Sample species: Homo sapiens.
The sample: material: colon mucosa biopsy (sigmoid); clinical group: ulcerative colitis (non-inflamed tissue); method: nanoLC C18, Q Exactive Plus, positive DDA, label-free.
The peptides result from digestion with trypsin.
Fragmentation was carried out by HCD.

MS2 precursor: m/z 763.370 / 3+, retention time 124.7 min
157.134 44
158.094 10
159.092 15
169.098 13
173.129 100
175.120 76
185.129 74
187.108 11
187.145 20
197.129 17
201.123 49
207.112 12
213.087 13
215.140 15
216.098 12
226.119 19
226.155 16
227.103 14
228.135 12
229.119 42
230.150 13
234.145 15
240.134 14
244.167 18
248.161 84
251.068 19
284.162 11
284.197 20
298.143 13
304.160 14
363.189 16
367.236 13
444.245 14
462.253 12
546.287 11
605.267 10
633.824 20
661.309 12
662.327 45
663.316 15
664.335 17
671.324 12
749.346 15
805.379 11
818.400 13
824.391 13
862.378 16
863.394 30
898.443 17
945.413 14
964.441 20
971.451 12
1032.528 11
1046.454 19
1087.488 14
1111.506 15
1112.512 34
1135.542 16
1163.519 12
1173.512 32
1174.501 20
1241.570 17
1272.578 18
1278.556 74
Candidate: TVTIN(deam)TEQKVSDFYDIEER
P(correct): 70%
Alternative assignments: TVTINTEQ(deam)KVSDFYDIEER [30%]
Same sequence; the site is what is uncertain.
Protein match: Myosin light chain kinase, smooth muscle (MYLK, Q15746)
Position in protein: 1451-1469
Peak annotations (best match):
- y1-NH3, 158.094
- a2, 173.129
- y1, 175.120
- b2, 201.123
- b3-H2O, 284.162
- y2, 304.160
- y4, 546.287
- y5, 661.309
- b14-H2O^2+, 805.379
- y6, 824.391
- b15-NH3^2+, 863.394
- y7, 971.451
- y9, 1173.512
- y10, 1272.578